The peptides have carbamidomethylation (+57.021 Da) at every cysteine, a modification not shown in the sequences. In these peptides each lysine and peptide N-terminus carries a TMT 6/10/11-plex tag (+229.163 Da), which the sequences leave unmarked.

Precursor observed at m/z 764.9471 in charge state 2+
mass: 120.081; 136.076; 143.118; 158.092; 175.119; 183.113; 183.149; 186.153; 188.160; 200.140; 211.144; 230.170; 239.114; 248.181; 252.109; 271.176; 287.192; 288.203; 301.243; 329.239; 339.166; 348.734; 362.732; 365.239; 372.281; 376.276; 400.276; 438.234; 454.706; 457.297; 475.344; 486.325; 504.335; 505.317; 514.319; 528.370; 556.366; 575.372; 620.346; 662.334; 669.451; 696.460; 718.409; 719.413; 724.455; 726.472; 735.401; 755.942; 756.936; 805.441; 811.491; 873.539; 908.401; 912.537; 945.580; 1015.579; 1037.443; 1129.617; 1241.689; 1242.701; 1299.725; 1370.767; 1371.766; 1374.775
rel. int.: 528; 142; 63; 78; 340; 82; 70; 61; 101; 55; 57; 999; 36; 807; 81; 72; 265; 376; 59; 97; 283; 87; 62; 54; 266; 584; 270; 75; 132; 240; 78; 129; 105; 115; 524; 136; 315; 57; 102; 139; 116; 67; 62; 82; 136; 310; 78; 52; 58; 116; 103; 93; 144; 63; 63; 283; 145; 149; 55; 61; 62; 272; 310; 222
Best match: GLNPISTVTELR (99%)
PTMs: only the fixed ones | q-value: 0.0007 | From protein: T-complex protein 1 subunit delta (CCT4, P50991) | Protein positions: 470-481 | Taxon: Homo sapiens | Order taken from the database: P4-I5, V8-E10
Identified fragments:
158.092 → y1-NH3
175.119 → y1
230.170 → intact tag
271.176 → y2-NH3
287.192 → b1
288.203 → y2
372.281 → a2
400.276 → b2
486.325 → a3
514.319 → b3
696.460 → a5
718.409 → y6
724.455 → b5
755.942 → parent-H2O(2+)
805.441 → y7
811.491 → b6
912.537 → b7
1015.579 → y9
1129.617 → y10
1241.689 → b10
1242.701 → y11

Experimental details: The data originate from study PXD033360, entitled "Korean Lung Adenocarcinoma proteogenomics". organism=Homo sapiens. Recorded for this sample: material: lung tissue; clinical group: never-smoker lung adenocarcinoma without EGFR or ALK alteration; extract: tryptic peptides, high-pH reversed-phase fraction, global proteome; fraction: 5. Cleaved with trypsin. The instrument in this experiment was Q Exactive; ions were fragmented by HCD.